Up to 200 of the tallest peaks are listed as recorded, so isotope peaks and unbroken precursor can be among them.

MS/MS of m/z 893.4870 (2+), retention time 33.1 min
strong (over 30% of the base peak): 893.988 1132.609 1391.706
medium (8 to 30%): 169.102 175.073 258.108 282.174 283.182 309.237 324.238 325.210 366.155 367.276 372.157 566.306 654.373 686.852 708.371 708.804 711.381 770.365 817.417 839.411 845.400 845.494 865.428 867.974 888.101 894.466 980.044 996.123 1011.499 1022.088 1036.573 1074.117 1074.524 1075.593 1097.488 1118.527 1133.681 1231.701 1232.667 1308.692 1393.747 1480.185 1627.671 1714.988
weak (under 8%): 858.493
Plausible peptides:
#1 APLLC[Carbamidomethyl]VGPLQTASVGFR (confidence 99%)
Modifications: carbamidomethylation on C5; Share of listed intensity explained: 35%; Protein match: Cytosol aminopeptidase family, catalytic domain protein (X801_02828, A0A1S8X3G7); Location: 19-35; Species: Opisthorchis viverrini; Precursor neutral mass: 1784.959 Da
Fragment ions: 865.428 [y8], 1075.593 [y10], 1132.609 [y11], 1231.701 [y12], 1391.706 [y13], 1714.988 [y16], 169.102 [b2], 282.174 [b3], 654.373 [b6], 711.381 [b7], 1308.692 [b13]

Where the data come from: The analysed material came from Opisthorchis viverrini. The study characterises the proteome of purified 120k extracellular vesicles secreted by adult Opisthorchis viverrini liver flukes. The vesicles were split by sequential extraction into surface peptides released by trypsin shaving, intravesicular cargo proteins and membrane proteins. Cargo and membrane proteins were each run on a gel and cut into five slices. Sample conditions: material: 120k extracellular vesicles from adult worm excretory/secretory products; medium: RPMI 1640 with 1% glucose; extract: intravesicular cargo proteins (sonication release); fraction: gel slice 3. Protease for the digest: trypsin. MS/MS acquired on TripleTOF 6600.